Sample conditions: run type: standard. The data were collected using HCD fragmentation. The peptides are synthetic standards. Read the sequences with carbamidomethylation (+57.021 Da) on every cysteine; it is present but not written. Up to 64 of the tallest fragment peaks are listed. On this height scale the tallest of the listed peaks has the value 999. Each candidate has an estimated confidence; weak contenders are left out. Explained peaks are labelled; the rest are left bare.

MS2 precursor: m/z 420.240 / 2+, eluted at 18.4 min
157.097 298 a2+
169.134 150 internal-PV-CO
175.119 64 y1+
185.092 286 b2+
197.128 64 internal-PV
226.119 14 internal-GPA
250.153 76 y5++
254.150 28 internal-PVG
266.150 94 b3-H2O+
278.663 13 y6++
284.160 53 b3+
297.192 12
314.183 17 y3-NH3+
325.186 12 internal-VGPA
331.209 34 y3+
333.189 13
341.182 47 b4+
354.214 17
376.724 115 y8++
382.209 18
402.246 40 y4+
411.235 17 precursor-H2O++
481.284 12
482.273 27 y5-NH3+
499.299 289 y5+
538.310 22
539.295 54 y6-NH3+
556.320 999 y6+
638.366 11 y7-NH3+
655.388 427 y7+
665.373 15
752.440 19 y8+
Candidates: {"SPVGPAGVR": "99%"}
Modified residues: none
Molecular formula: C36H62N12O11
Calculated monoisotopic mass: 838.4661 Da
Matched intensity: 97%
Bond coverage: 7 of 8
Measured neutral mass: 838.465 Da
Order taken from the database: G7-V8